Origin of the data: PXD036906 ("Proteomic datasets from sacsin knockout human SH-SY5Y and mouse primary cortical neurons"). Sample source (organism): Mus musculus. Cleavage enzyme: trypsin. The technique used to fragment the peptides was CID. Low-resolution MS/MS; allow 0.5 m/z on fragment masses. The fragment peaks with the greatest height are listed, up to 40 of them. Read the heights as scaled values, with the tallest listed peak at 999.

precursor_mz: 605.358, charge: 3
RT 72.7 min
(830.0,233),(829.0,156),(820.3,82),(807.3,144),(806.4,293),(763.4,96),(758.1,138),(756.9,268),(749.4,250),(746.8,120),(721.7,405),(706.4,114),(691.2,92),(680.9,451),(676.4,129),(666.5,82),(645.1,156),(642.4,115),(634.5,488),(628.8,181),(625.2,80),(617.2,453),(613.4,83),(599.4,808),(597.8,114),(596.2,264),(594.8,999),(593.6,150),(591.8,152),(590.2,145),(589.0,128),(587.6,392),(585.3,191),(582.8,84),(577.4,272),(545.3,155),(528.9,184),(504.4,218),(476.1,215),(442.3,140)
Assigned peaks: 599.4: precursor-H2O^3 | 585.3: b8^2 | 528.9: b7^2 | 645.1: y5 | 642.4: b9^2 | 706.4: b10^2 | 763.4: b11^2
Peptide: (tmt)-LRPLFSLLNQNNR 0.98
Bonds covered: 5 of 12 | Source protein: 26S proteasome non-ATPase regulatory subunit 5 (Psmd5, Q8BJY1) | Protein positions: 46-58 | Observed mass: 1813.052 Da